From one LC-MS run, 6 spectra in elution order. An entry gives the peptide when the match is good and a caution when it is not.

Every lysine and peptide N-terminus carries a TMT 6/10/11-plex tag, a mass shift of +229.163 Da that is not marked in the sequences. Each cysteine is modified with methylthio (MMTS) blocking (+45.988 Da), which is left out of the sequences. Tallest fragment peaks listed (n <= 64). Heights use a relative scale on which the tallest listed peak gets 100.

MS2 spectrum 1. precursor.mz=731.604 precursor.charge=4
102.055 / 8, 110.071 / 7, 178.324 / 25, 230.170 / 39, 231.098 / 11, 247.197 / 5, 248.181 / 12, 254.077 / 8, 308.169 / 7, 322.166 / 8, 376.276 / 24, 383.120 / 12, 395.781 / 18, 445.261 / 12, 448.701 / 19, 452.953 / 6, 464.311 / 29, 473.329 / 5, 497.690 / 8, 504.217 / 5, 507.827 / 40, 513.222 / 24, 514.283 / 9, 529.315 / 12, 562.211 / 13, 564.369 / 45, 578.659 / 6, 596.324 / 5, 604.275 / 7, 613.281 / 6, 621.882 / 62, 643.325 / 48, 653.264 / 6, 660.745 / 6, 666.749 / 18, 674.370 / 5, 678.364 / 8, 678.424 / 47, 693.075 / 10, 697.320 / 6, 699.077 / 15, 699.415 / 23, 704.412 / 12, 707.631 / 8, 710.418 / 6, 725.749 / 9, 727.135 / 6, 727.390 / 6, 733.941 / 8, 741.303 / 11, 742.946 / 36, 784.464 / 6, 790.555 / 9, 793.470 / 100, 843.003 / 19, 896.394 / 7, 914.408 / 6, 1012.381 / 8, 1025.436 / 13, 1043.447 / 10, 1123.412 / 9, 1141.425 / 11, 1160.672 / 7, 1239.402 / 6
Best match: SQS(ph)ESS(ph)DEVTELDLSHGKK (confidence 55%); or SQS(ph)ES(ph)SDEVTELDLSHGKK (confidence 40%)
The fragments leave the site open.
Source protein: C2 domain-containing protein 5 (C2cd5, Q7TPS5)
Interpreted peaks (best match):
102.055 / 8 = immonium E, 110.071 / 7 = immonium H, 178.324 / 25 = unknown, 230.170 / 39 = tag ion, 231.098 / 11 = internal TE, 247.197 / 5 = unknown, 248.181 / 12 = unknown, 254.077 / 8 = unknown, 308.169 / 7 = unknown, 322.166 / 8 = unknown, 376.276 / 24 = y1, 383.120 / 12 = unknown, 395.781 / 18 = y3^2+, 445.261 / 12 = b2, 448.701 / 19 = unknown, 452.953 / 6 = unknown, 464.311 / 29 = y4^2+, 473.329 / 5 = unknown, 497.690 / 8 = unknown, 504.217 / 5 = unknown, 507.827 / 40 = y5^2+, 513.222 / 24 = unknown, 514.283 / 9 = b3-H3PO4, 529.315 / 12 = y10^3+, 562.211 / 13 = unknown, 564.369 / 45 = y6^2+, 578.659 / 6 = unknown, 596.324 / 5 = unknown, 604.275 / 7 = unknown, 613.281 / 6 = unknown, 621.882 / 62 = y7^2+, 643.325 / 48 = b4-H3PO4, 653.264 / 6 = unknown, 660.745 / 6 = unknown, 666.749 / 18 = unknown, 674.370 / 5 = unknown, 678.364 / 8 = unknown, 678.424 / 47 = y8^2+, 693.075 / 10 = unknown, 697.320 / 6 = unknown, 699.077 / 15 = unknown, 699.415 / 23 = unknown, 704.412 / 12 = unknown, 707.631 / 8 = unknown, 710.418 / 6 = unknown, 725.749 / 9 = unknown, 727.135 / 6 = unknown, 727.390 / 6 = unknown, 733.941 / 8 = y9-H2O^2+, 741.303 / 11 = b4, 742.946 / 36 = y9^2+, 784.464 / 6 = y10-H2O^2+, 790.555 / 9 = y3, 793.470 / 100 = y10^2+, 843.003 / 19 = y11^2+, 896.394 / 7 = unknown, 914.408 / 6 = unknown, 1012.381 / 8 = b7-H3PO4, 1025.436 / 13 = unknown, 1043.447 / 10 = unknown, 1123.412 / 9 = unknown, 1141.425 / 11 = b8-H3PO4, 1160.672 / 7 = unknown, 1239.402 / 6 = b8

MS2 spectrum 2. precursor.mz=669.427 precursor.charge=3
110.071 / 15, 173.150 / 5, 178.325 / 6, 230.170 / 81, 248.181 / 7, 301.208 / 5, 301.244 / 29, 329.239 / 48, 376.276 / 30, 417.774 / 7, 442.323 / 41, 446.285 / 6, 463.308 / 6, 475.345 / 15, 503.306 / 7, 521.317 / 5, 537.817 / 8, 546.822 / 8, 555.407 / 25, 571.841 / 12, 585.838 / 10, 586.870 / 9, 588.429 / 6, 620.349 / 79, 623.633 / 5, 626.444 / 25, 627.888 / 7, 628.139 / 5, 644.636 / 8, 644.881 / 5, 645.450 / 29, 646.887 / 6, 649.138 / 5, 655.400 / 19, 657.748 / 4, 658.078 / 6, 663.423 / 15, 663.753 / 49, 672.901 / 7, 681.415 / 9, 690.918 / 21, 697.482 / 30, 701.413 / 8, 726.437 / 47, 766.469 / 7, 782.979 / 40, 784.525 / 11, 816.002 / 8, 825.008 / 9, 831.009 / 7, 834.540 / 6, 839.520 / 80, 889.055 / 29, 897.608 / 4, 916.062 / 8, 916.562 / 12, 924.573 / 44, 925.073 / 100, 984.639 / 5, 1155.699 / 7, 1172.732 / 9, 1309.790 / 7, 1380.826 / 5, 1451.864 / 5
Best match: VLIAAHGNSLRGIVK (confidence 99%)
Mods: only the fixed ones
Interpreted peaks:
110.071 / 15 = immonium H, 173.150 / 5 = unknown, 178.325 / 6 = unknown, 230.170 / 81 = tag ion, 248.181 / 7 = unknown, 301.208 / 5 = unknown, 301.244 / 29 = a1, 329.239 / 48 = b1, 376.276 / 30 = y1, 417.774 / 7 = b6^2+, 442.323 / 41 = b2, 446.285 / 6 = b7^2+, 463.308 / 6 = unknown, 475.345 / 15 = y2, 503.306 / 7 = b8^2+, 521.317 / 5 = unknown, 537.817 / 8 = b9-H2O^2+, 546.822 / 8 = b9^2+, 555.407 / 25 = b3, 571.841 / 12 = unknown, 585.838 / 10 = unknown, 586.870 / 9 = y9^2+, 588.429 / 6 = y3, 620.349 / 79 = unknown, 623.633 / 5 = unknown, 626.444 / 25 = b4, 627.888 / 7 = unknown, 628.139 / 5 = unknown, 644.636 / 8 = unknown, 644.881 / 5 = unknown, 645.450 / 29 = y4, 646.887 / 6 = y10-NH3^2+, 649.138 / 5 = unknown, 655.400 / 19 = y10^2+, 657.748 / 4 = unknown, 658.078 / 6 = unknown, 663.423 / 15 = precursor-H2O^3+, 663.753 / 49 = precursor-NH3^3+, 672.901 / 7 = b11-NH3^2+, 681.415 / 9 = b11^2+, 690.918 / 21 = y11^2+, 697.482 / 30 = b5, 701.413 / 8 = b12-NH3^2+, 726.437 / 47 = y12^2+, 766.469 / 7 = b13^2+, 782.979 / 40 = y13^2+, 784.525 / 11 = y5-NH3, 816.002 / 8 = b14^2+, 825.008 / 9 = unknown, 831.009 / 7 = y14-NH3^2+, 834.540 / 6 = b6, 839.520 / 80 = y14^2+, 889.055 / 29 = unknown, 897.608 / 4 = y6-NH3, 916.062 / 8 = unknown, 916.562 / 12 = unknown, 924.573 / 44 = unknown, 925.073 / 100 = unknown, 984.639 / 5 = y7-NH3, 1155.699 / 7 = y9-NH3, 1172.732 / 9 = y9, 1309.790 / 7 = y10, 1380.826 / 5 = y11, 1451.864 / 5 = y12

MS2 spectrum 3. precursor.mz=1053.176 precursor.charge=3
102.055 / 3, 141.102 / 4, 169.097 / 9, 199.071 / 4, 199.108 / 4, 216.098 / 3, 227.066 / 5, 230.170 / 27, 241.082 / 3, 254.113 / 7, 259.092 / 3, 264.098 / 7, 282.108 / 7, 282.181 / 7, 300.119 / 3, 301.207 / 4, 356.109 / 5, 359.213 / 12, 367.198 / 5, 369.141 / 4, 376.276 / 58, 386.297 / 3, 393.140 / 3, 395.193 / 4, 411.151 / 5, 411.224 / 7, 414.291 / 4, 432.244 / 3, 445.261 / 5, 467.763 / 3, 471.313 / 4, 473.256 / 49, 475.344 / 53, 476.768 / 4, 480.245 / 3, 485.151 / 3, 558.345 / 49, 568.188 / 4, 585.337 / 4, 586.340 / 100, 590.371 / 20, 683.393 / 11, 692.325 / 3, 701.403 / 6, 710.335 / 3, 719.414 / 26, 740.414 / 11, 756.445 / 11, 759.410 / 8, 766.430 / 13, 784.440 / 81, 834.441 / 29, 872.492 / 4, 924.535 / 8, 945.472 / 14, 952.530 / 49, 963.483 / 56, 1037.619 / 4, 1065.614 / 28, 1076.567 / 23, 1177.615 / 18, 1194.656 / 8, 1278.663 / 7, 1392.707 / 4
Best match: ENIPTPALES(ph)TESSNTTIEDEDVK (confidence 40%); or ENIPTPALESTES(ph)SNTTIEDEDVK (confidence 20%); or ENIPTPALEST(ph)ESSNTTIEDEDVK (confidence 20%); or ENIPTPALESTESS(ph)NTTIEDEDVK (confidence 15%)
The fragments leave the site open.
Source protein: Calcium/calmodulin-dependent protein kinase II, delta (Camk2d, F6RWZ9)
Interpreted peaks (best match):
102.055 / 3 = immonium E, 141.102 / 4 = internal PA-CO, 169.097 / 9 = internal PA, 199.071 / 4 = unknown, 199.108 / 4 = internal PT, 216.098 / 3 = internal NT, 227.066 / 5 = unknown, 230.170 / 27 = tag ion, 241.082 / 3 = unknown, 254.113 / 7 = unknown, 259.092 / 3 = unknown, 264.098 / 7 = unknown, 282.108 / 7 = unknown, 282.181 / 7 = internal PAL, 300.119 / 3 = unknown, 301.207 / 4 = unknown, 356.109 / 5 = unknown, 359.213 / 12 = b1, 367.198 / 5 = internal PTPA, 369.141 / 4 = unknown, 376.276 / 58 = y1, 386.297 / 3 = unknown, 393.140 / 3 = unknown, 395.193 / 4 = unknown, 411.151 / 5 = unknown, 411.224 / 7 = internal PALE, 414.291 / 4 = unknown, 432.244 / 3 = unknown, 445.261 / 5 = a2, 467.763 / 3 = unknown, 471.313 / 4 = unknown, 473.256 / 49 = b2, 475.344 / 53 = y2, 476.768 / 4 = unknown, 480.245 / 3 = unknown, 485.151 / 3 = unknown, 558.345 / 49 = a3, 568.188 / 4 = unknown, 585.337 / 4 = unknown, 586.340 / 100 = b3, 590.371 / 20 = y3, 683.393 / 11 = b4, 692.325 / 3 = unknown, 701.403 / 6 = y4-H2O, 710.335 / 3 = unknown, 719.414 / 26 = y4, 740.414 / 11 = unknown, 756.445 / 11 = a5, 759.410 / 8 = unknown, 766.430 / 13 = b5-H2O, 784.440 / 81 = b5, 834.441 / 29 = y5, 872.492 / 4 = unknown, 924.535 / 8 = a7, 945.472 / 14 = y6-H2O, 952.530 / 49 = b7, 963.483 / 56 = y6, 1037.619 / 4 = a8, 1065.614 / 28 = b8, 1076.567 / 23 = y7, 1177.615 / 18 = y8, 1194.656 / 8 = b9, 1278.663 / 7 = y9, 1392.707 / 4 = y10

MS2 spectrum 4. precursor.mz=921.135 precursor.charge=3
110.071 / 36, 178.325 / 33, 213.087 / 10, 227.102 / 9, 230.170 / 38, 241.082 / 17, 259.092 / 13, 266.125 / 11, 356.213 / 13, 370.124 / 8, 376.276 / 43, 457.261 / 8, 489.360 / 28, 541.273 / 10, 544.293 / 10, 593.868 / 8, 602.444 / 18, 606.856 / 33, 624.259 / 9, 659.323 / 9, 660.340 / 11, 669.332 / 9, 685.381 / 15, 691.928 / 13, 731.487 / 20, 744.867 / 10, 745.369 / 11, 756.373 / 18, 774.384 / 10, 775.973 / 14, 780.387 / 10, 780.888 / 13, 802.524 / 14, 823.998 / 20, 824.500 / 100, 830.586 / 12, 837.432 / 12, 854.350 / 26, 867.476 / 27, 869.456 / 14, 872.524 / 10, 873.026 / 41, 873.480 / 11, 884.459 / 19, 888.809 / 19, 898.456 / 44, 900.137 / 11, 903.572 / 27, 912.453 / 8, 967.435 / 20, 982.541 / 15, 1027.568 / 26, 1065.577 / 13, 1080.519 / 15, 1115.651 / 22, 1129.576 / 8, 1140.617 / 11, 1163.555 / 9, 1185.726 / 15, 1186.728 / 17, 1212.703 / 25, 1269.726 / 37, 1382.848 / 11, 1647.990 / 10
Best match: GS(ph)TSPDLLM(ox)HQGPPDTAEIIK (confidence 75%); or GSTS(ph)PDLLM(ox)HQGPPDTAEIIK (confidence 15%); or GST(ph)SPDLLM(ox)HQGPPDTAEIIK (confidence 5%)
The fragments leave the site open.
Interpreted peaks (best match):
110.071 / 36 = immonium H, 178.325 / 33 = unknown, 213.087 / 10 = unknown, 227.102 / 9 = unknown, 230.170 / 38 = tag ion, 241.082 / 17 = unknown, 259.092 / 13 = unknown, 266.125 / 11 = unknown, 356.213 / 13 = b2-H3PO4, 370.124 / 8 = unknown, 376.276 / 43 = y1, 457.261 / 8 = b3-H3PO4, 489.360 / 28 = y2, 541.273 / 10 = unknown, 544.293 / 10 = b4-H3PO4, 593.868 / 8 = unknown, 602.444 / 18 = y3, 606.856 / 33 = y9^2+, 624.259 / 9 = b4-H2O, 659.323 / 9 = unknown, 660.340 / 11 = unknown, 669.332 / 9 = unknown, 685.381 / 15 = unknown, 691.928 / 13 = unknown, 731.487 / 20 = y4, 744.867 / 10 = unknown, 745.369 / 11 = unknown, 756.373 / 18 = b6-H3PO4, 774.384 / 10 = unknown, 775.973 / 14 = unknown, 780.387 / 10 = unknown, 780.888 / 13 = unknown, 802.524 / 14 = y5, 823.998 / 20 = unknown, 824.500 / 100 = unknown, 830.586 / 12 = unknown, 837.432 / 12 = unknown, 854.350 / 26 = b6, 867.476 / 27 = unknown, 869.456 / 14 = b7-H3PO4, 872.524 / 10 = unknown, 873.026 / 41 = unknown, 873.480 / 11 = unknown, 884.459 / 19 = unknown, 888.809 / 19 = unknown, 898.456 / 44 = unknown, 900.137 / 11 = unknown, 903.572 / 27 = y6, 912.453 / 8 = unknown, 967.435 / 20 = b7, 982.541 / 15 = b8-H3PO4, 1027.568 / 26 = unknown, 1065.577 / 13 = unknown, 1080.519 / 15 = b8, 1115.651 / 22 = y8, 1129.576 / 8 = b9-H3PO4, 1140.617 / 11 = unknown, 1163.555 / 9 = b9-CH4SO, 1185.726 / 15 = unknown, 1186.728 / 17 = unknown, 1212.703 / 25 = y9, 1269.726 / 37 = y10, 1382.848 / 11 = unknown, 1647.990 / 10 = unknown

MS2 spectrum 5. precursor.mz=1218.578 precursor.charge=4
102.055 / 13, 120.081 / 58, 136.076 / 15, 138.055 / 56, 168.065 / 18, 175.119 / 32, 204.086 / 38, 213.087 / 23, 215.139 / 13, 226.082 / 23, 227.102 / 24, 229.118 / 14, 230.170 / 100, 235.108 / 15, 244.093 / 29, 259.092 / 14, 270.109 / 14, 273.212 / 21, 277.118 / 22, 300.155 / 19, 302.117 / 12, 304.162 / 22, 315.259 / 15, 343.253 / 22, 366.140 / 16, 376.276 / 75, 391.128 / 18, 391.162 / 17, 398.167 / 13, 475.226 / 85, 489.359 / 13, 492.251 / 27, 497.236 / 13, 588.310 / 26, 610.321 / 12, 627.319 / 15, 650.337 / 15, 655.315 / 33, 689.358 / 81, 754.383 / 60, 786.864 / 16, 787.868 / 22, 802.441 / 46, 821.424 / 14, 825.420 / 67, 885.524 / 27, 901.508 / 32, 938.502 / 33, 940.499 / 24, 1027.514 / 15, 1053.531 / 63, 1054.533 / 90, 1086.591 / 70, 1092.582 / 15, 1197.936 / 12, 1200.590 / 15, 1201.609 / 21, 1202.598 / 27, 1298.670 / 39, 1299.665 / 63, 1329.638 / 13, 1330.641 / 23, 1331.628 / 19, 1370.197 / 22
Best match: unknown

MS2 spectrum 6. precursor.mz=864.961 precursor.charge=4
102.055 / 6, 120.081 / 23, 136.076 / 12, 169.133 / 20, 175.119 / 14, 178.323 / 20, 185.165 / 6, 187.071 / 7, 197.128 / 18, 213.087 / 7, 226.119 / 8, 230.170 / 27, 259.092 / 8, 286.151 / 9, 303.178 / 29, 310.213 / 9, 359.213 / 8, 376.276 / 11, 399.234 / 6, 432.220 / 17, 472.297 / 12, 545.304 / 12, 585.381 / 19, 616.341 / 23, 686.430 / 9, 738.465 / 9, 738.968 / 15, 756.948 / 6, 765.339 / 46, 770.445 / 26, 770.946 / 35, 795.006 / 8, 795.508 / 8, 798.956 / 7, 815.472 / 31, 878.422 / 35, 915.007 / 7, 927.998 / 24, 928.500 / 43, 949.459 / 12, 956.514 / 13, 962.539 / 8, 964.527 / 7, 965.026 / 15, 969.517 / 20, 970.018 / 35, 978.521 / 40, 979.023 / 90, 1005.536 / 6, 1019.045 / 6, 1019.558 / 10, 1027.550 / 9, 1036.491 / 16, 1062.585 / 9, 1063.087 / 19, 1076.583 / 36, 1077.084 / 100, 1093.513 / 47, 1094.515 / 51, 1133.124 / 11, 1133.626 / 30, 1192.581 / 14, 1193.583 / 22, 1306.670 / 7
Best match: ELLTEFGYKGEETPVIVGSALCALEQR (confidence 99%)
Mods: only the fixed ones; Source protein: Elongation factor Tu, mitochondrial (Tufm, Q8BFR5)
Interpreted peaks:
102.055 / 6 = immonium E, 120.081 / 23 = immonium F, 136.076 / 12 = immonium Y, 169.133 / 20 = internal PV-CO, 175.119 / 14 = y1, 178.323 / 20 = unknown, 185.165 / 6 = unknown, 187.071 / 7 = internal GE, 197.128 / 18 = internal PV, 213.087 / 7 = unknown, 226.119 / 8 = unknown, 230.170 / 27 = tag ion, 259.092 / 8 = internal EE, 286.151 / 9 = y2-NH3, 303.178 / 29 = y2, 310.213 / 9 = internal PVI, 359.213 / 8 = b1, 376.276 / 11 = unknown, 399.234 / 6 = unknown, 432.220 / 17 = y3, 472.297 / 12 = b2, 545.304 / 12 = y4, 585.381 / 19 = b3, 616.341 / 23 = y5, 686.430 / 9 = b4, 738.465 / 9 = unknown, 738.968 / 15 = unknown, 756.948 / 6 = unknown, 765.339 / 46 = y6, 770.445 / 26 = b9^2+, 770.946 / 35 = b9^2+ isotope, 795.006 / 8 = unknown, 795.508 / 8 = unknown, 798.956 / 7 = b10^2+, 815.472 / 31 = b5, 878.422 / 35 = y7, 915.007 / 7 = unknown, 927.998 / 24 = b12^2+, 928.500 / 43 = b12^2+ isotope, 949.459 / 12 = y8, 956.514 / 13 = unknown, 962.539 / 8 = b6, 964.527 / 7 = unknown, 965.026 / 15 = unknown, 969.517 / 20 = b13-H2O^2+, 970.018 / 35 = b13-NH3^2+, 978.521 / 40 = b13^2+, 979.023 / 90 = b13^2+ isotope, 1005.536 / 6 = unknown, 1019.045 / 6 = unknown, 1019.558 / 10 = b7, 1027.550 / 9 = unknown, 1036.491 / 16 = y9, 1062.585 / 9 = unknown, 1063.087 / 19 = unknown, 1076.583 / 36 = b15^2+, 1077.084 / 100 = unknown, 1093.513 / 47 = y10, 1094.515 / 51 = y10 isotope, 1133.124 / 11 = b16^2+, 1133.626 / 30 = b16^2+ isotope, 1192.581 / 14 = y11, 1193.583 / 22 = unknown, 1306.670 / 7 = unknown

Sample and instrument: This one is from Mus musculus. The proteins had been digested by trypsin. Data were collected on Orbitrap Fusion Lumos.